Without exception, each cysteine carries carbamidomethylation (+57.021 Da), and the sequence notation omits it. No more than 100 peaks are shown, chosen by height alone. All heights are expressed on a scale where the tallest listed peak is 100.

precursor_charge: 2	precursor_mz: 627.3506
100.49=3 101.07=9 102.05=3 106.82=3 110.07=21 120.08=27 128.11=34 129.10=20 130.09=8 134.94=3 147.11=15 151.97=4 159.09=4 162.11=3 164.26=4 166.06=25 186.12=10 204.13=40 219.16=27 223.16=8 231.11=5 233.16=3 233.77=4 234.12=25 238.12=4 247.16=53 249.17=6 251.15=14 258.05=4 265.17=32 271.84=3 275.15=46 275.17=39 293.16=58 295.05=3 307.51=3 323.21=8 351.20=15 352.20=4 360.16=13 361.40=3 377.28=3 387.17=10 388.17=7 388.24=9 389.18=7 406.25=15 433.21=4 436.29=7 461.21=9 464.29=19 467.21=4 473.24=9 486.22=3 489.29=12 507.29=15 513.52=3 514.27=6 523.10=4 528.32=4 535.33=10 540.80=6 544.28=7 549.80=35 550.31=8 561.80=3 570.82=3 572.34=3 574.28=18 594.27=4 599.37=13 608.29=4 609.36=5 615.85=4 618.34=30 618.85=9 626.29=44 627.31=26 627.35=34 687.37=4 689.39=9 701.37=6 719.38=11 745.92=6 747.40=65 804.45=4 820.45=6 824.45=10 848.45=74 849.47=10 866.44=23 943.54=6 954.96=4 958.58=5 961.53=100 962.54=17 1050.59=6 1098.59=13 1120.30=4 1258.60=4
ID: (ac)-IHLTPDFIAGK
Reliability: firm, 99%
Calculated monoisotopic mass: 1252.6816 Da | Error: +4.0 ppm | Share of listed intensity explained: 59% | Organism: Homo sapiens | Neutral mass: 1252.687 Da
Fragment matches:
110.07 imm H
120.08 imm F
128.11 a1
129.10 y1-18
130.09 y1-17
147.11 y1
186.12 y2-18
204.13 y2
223.16 int HL-28
251.15 int HL
265.17 a2
275.15 b2-18
275.17 y3
293.16 b2
360.16 int PDF
406.25 b3
461.21 int TPDF
473.24 int PDFI
489.29 b4-18
507.29 b4
535.33 y5
540.80 y10-18^2+
544.28 int PDFIA
549.80 y10^2+
618.34 prec-18^2+
618.85 prec-18^2+ iso1
719.38 b6
747.40 y7
848.45 y8
866.44 b7
961.53 y9
962.54 y9 iso1
1098.59 y10

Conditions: Origin (species): Homo sapiens. The digest was prepared with trypsin. MS/MS fragmentation: HCD.